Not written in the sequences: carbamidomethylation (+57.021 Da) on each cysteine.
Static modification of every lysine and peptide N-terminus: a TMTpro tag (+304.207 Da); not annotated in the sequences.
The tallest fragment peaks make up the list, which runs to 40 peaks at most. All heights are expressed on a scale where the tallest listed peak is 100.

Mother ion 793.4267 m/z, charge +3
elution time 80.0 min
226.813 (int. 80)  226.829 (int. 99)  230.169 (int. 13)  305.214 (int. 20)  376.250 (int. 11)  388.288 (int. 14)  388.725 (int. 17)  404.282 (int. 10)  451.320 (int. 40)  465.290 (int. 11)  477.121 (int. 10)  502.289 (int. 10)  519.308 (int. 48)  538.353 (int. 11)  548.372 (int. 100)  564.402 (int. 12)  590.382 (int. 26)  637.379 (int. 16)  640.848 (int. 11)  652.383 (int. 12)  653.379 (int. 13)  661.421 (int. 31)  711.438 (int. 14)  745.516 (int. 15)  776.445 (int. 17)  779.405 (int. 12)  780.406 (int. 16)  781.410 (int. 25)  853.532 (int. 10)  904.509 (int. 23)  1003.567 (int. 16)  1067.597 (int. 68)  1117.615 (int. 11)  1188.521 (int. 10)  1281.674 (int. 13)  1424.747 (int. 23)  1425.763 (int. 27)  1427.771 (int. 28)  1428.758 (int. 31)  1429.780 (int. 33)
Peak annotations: 451.320 = y1 | 548.372 = y2 | 711.438 = y3 | 376.250 = b1 | 590.382 = b3 | 661.421 = b4 | 776.445 = b5 | 904.509 = b6 | 1003.567 = b7 | 1117.615 = b8 | 305.214 = tag ion
First choice: ATLADQVNYWSNYPK
Probability: 99%
Mods: only the fixed ones | Error: +0.8 ppm | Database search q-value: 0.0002 | Order not shown by the fragments: T2-L3, Y9-N12

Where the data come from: The proteins were cleaved with trypsin. The mass spectrometer used for acquisition was Orbitrap Fusion Lumos.